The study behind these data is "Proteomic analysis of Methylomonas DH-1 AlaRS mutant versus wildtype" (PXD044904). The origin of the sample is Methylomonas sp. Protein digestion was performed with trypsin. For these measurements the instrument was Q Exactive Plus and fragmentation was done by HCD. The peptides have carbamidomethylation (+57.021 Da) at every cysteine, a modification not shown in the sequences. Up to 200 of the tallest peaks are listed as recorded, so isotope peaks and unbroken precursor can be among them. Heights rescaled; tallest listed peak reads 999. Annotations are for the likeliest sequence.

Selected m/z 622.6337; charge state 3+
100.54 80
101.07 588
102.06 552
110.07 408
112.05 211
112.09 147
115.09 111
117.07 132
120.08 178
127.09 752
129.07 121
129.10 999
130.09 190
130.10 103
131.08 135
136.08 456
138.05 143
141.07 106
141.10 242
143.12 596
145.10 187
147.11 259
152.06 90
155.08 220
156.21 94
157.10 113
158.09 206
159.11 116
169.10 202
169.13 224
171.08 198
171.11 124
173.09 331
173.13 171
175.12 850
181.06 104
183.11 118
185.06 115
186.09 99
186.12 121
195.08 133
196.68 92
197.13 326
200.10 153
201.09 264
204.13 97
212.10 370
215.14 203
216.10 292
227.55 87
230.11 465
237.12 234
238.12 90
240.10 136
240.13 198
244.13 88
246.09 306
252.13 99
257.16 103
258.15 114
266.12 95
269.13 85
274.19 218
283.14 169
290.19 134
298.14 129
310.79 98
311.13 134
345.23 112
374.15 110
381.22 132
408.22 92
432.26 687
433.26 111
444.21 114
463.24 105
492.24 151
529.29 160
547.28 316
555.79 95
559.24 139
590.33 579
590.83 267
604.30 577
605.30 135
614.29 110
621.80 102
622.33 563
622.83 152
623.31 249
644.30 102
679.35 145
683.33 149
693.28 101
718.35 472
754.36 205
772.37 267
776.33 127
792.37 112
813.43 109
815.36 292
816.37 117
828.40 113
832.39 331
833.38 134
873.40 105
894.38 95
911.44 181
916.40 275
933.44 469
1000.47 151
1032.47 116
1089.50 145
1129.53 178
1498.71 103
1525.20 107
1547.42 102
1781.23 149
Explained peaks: 175.12: y1; 274.19: y2; 345.23: y3; 432.26: y4; 547.28: y5; 604.30: y6; 718.35: y7; 832.39: y8; 246.09: b2; 374.15: b3; 933.44: b8; 158.09: y1-NH3; 257.16: y2-NH3; 815.36: y8-NH3; 916.40: y9-NH3; 101.07: imm Q; 112.09: imm R-NH3; 433.26: y4 isotope; 816.37: y8-NH3 isotope; 833.38: y8 isotope
Peptide: (+43.01)-AMQMTLTITNNGDSAVR (strong, 85%)
Modifications: carbamylation on the N-terminus; Molecular formula: C74H128N24O28S2; Calculated monoisotopic mass: 1864.8771 Da; Cleavages seen: 11 of 16; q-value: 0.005; Residues whose order the peaks leave open: A1-M2, M4-I8